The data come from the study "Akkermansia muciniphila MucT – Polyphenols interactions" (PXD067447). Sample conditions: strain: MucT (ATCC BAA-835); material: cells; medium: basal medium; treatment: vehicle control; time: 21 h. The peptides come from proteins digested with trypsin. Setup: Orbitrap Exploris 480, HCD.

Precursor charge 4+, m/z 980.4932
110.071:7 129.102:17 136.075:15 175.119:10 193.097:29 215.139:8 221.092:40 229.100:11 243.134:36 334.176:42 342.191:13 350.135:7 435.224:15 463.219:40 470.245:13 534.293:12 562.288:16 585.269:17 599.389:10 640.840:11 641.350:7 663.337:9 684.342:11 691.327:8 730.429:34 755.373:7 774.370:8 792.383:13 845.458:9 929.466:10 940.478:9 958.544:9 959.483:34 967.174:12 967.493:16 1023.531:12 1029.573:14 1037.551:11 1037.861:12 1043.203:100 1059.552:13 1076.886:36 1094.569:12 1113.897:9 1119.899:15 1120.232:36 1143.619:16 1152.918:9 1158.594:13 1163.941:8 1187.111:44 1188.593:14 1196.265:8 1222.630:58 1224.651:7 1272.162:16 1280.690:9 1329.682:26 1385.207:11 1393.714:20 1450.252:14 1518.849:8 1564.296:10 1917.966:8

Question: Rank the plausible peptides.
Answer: GYLEVETPMLQDVAGGAAAKPFETYHNALDMPLTLR
Reliability: 99%

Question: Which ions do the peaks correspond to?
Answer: y29^3 (1043.20), y23^2 (1222.63), y22^2 (1187.11), b3 (334.18), b4 (463.22), b2 (221.09), y31^3 iso1 (1120.23), int(LE) (243.13), y30^3 (1076.89), y6 (730.43), y16^2 (959.48), a2 (193.10), y25^2 (1329.68), y26^2 (1393.71), int(PMLQD) (585.27), y10 (1143.62), y24^2 (1272.16), b5 (562.29), immonium Y (136.08), y31^3 (1119.90), a4 (435.22), y9 (1029.57), y27^2 (1450.25), b7 (792.38), y21^2 (1158.59), int(PMLQ) (470.25), y19^2 (1094.57), y17^2 (1023.53), a5 (534.29), y27^3 (967.17), y26-17^2 (1385.21), int(PM) (229.10), int(PMLQDV) (684.34), y11^2 (640.84), y26^3 (929.47), y5 (599.39), y1 (175.12), y29^2 (1564.30), y8 (958.54), y11 (1280.69), y7 (845.46), y32^3 (1152.92), a6 (663.34), b6 (691.33), b7-18 (774.37), y16 (1917.97), int(LT) (215.14), immonium H (110.07)

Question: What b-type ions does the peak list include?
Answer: b2, b3, b4, b5, b6 and b7.